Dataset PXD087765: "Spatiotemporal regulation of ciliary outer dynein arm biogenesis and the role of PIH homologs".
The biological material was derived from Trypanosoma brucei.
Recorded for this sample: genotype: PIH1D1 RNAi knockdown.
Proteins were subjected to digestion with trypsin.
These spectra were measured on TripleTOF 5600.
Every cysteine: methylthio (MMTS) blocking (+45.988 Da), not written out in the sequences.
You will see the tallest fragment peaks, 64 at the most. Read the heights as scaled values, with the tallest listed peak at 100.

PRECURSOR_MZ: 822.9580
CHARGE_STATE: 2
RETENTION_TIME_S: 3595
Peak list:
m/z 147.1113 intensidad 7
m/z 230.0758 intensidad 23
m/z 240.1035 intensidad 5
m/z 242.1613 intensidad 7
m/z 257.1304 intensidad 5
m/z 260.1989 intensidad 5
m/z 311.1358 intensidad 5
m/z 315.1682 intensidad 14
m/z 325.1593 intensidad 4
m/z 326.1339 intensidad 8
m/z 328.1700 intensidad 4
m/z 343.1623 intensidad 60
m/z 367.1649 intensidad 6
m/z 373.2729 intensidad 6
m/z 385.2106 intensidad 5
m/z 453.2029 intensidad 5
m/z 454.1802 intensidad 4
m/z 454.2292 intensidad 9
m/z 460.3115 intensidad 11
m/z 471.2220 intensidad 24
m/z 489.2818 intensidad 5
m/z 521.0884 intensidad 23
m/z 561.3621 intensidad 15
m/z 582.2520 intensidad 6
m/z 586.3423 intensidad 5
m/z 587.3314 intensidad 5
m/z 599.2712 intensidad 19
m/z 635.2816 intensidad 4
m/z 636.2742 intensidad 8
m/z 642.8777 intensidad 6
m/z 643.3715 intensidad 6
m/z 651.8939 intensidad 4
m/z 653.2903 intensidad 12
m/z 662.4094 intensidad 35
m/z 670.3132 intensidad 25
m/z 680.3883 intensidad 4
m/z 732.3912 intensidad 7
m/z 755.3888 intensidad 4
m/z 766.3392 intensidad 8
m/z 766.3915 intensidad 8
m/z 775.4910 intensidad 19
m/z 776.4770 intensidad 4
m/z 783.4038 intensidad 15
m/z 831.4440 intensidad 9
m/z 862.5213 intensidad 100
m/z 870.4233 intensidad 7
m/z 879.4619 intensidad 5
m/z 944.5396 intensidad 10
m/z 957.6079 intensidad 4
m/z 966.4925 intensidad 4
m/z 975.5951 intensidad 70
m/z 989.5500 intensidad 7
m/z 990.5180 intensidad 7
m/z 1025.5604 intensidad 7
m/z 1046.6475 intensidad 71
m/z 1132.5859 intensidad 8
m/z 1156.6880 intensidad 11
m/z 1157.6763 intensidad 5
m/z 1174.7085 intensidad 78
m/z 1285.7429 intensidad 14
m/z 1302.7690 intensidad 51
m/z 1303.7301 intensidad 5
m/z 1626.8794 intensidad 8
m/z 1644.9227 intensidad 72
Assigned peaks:
| m/z | ion |
|---|---|
| 147.1113 | y1 +K |
| 260.1989 | y2 +L |
| 373.2729 | y3 +L |
| 460.3115 | y4 +S |
| 561.3621 | y5 +T |
| 662.4094 | y6 +T |
| 775.4910 | y7 +L |
| 862.5213 | y8 +S |
| 975.5951 | y9 +L |
| 1046.6475 | y10 +A |
| 1174.7085 | y11 +Q |
| 1302.7690 | y12 +Q |
| 651.8939 | y12(2+) |
| 230.0758 | b2 +ND |
| 343.1623 | b3 +L |
| 471.2220 | b4 +Q |
| 599.2712 | b5 +Q |
| 670.3132 | b6 +A |
| 783.4038 | b7 +L |
| 870.4233 | b8 +S |
| 957.6079 | y9-18 |
| 1156.6880 | y11-18 |
| 1157.6763 | y11-17 |
| 1285.7429 | y12-17 |
| 642.8777 | y12-18(2+) |
| 643.3715 | y12-17(2+) |
| 325.1593 | b3-18 |
| 326.1339 | b3-17 |
| 453.2029 | b4-18 |
| 454.1802 | b4-17 |
| 582.2520 | b5-17 |
| 653.2903 | b6-17 |
| 766.3915 | b7-17 |
| 966.4925 | b9-17 |
| 315.1682 | a3 |
| 1644.9227 | precursor |
Plausible peptides:
1) NDLQQALSLTTSLLK | 0.99
Modifications: none
Explained intensity: 81%
Bond coverage: 13 of 14
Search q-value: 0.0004
Source protein: Cell division cycle protein 16, putative (Tb06.4M18.410, Q584U1)
Position in protein: 211-225
Organism: Trypanosoma brucei
Precursor neutral mass: 1643.901 Da